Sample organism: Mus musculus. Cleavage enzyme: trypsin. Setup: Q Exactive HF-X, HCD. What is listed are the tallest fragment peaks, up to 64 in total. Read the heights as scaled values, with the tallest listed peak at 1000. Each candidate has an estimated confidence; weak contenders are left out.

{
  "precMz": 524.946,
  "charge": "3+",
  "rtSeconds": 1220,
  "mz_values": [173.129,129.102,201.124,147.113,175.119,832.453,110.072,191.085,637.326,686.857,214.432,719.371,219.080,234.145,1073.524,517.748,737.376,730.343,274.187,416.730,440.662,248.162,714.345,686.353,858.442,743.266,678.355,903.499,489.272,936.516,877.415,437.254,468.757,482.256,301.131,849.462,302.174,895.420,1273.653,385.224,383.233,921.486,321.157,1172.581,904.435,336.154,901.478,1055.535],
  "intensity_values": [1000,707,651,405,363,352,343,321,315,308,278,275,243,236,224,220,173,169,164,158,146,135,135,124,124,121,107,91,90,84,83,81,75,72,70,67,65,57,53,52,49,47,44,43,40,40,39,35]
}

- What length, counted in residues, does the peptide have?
  Peptide length = 14 residues.

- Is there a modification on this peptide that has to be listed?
  No, none to report.

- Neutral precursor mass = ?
  Applying (m/z − 1.00728) × 3 yields 1571.816 Da.

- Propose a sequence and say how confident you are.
  1. VTVTVSQKEESHTK	very strong, 99%

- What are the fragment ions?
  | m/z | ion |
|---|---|
| 110.072 | H immonium |
| 129.102 | y1-H2O |
| 147.113 | y1 |
| 173.129 | a2 |
| 201.124 | b2 |
| 248.162 | y2 |
| 302.174 | internal TVT |
| 383.233 | b4-H2O |
| 385.224 | y3 |
| 637.326 | y11 2+ |
| 678.355 | y12-NH3 2+ |
| 686.857 | y12 2+ |
| 730.343 | y6 |
| 737.376 | y13 2+ |
| 858.442 | y7 |
| 1073.524 | y9 |
| 1172.581 | y10 |
| 1273.653 | y11 |